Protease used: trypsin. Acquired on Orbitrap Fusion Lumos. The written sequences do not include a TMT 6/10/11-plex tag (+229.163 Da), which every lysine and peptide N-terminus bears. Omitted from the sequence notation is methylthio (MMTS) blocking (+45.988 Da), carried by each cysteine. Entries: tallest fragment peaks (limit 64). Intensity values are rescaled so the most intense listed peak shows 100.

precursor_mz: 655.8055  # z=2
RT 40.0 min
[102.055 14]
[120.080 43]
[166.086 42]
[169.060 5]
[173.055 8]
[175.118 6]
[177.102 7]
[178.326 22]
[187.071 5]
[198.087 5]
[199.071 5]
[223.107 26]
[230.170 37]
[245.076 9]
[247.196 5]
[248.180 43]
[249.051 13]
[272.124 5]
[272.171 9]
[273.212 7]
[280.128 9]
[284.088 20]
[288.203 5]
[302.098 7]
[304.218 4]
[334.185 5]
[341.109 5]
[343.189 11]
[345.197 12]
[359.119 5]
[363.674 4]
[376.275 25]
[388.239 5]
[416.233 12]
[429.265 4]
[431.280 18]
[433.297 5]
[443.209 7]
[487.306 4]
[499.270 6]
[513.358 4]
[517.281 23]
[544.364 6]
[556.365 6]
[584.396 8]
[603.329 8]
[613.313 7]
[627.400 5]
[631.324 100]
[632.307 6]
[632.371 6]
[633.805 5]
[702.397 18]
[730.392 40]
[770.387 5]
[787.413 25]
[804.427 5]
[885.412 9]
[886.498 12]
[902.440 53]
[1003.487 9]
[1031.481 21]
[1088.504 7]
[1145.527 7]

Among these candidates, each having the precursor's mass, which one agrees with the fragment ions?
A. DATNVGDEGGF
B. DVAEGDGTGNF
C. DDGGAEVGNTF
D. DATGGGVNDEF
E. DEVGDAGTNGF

Answer: A
b and y ions matched in the spectrum: 13 for A, 5 for B, 3 for C, 7 for D and 5 for E.

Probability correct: 0.99
Interpreted peaks: 631.324 -> b4; 902.440 -> b7; 120.080 -> imm. F; 166.086 -> y1; 730.392 -> b5; 230.170 -> cleaved tag; 223.107 -> y2; 787.413 -> b6; 517.281 -> b3; 1031.481 -> b8; 284.088 -> internal GDE-18; 702.397 -> a5; 102.055 -> imm. E; 416.233 -> b2; 345.197 -> b1; 885.412 -> b7-17; 245.076 -> internal DE; 1003.487 -> a8; 280.128 -> y3; 603.329 -> a4; 173.055 -> internal GD; 613.313 -> b4-18; 1145.527 -> b10; 1088.504 -> b9; 302.098 -> internal GDE; 499.270 -> b3-18; 187.071 -> internal EG; 388.239 -> a2; 169.060 -> internal EG-18; 272.124 -> internal VGD; 770.387 -> b6-17; 359.119 -> internal GDEG